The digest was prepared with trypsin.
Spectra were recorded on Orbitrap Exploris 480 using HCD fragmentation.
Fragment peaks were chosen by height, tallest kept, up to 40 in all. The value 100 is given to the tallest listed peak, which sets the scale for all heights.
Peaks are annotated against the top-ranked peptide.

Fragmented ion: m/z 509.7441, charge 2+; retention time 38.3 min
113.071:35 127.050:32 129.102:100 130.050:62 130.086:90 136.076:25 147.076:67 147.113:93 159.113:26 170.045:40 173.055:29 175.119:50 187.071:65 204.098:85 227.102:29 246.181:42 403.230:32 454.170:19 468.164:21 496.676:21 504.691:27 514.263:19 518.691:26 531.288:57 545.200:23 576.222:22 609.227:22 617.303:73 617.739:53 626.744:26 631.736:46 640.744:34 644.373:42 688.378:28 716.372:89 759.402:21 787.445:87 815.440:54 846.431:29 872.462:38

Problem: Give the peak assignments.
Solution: 175.119 y1, 403.230 y3, 531.288 y4, 644.373 y5, 759.402 y6, 846.431 y7, 173.055 b2, 514.263 y4-NH3

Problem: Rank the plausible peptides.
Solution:
  GDSDLQLDR 0.99

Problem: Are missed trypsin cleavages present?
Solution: Zero.

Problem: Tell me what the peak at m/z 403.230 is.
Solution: m/z 403.230 is y3: the last 3 residues (LDR), charge 1+.

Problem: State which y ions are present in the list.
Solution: y1, y3, y4, y5, y6 and y7.

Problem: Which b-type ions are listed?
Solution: b2.